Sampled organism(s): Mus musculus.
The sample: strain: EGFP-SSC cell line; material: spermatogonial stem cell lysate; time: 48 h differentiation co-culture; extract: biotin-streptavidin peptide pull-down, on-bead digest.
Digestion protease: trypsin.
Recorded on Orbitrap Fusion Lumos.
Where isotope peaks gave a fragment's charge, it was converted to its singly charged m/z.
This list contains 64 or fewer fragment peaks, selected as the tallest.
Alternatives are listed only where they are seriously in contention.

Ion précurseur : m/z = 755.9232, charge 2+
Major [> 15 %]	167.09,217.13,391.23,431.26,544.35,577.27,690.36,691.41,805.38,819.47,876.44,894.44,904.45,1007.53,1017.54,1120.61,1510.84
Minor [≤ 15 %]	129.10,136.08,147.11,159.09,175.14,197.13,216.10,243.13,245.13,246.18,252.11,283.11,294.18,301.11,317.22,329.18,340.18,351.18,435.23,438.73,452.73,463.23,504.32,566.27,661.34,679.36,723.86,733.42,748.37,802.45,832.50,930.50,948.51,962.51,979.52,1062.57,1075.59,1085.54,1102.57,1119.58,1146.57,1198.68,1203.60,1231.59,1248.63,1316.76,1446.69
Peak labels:
- 147.11: y1
- 294.18: y2
- 391.23: y3
- 504.32: y4
- 832.50: y7
- 1316.76: y12
- 252.11: b2
- 351.18: b3
- 566.27: b5
- 679.36: b6
- 340.18: b6(2+)
- 894.44: b8
- 1007.53: b9
- 1120.61: b10
- 129.10: y1-H2O
- 661.34: b6-H2O
- 748.37: b7-H2O
- 876.44: b8-H2O
- 438.73: b8-H2O(2+)
- 167.09: a1
- 1510.84: precursor
- 329.18: int. NTI
Best candidate: H[Carbamidomethyl]GVNTISQIIPFK 0.50; else [Carbamidomethyl]-HGVNTISQIIPFK 0.40
Same sequence; the site is what is uncertain.
Protein match: Ribosomal L1 domain-containing protein 1 (Rsl1d1, Q8BVY0) | Position in protein: 120-132 | Protein's organism: Mus musculus | Observed mass: 1509.832 Da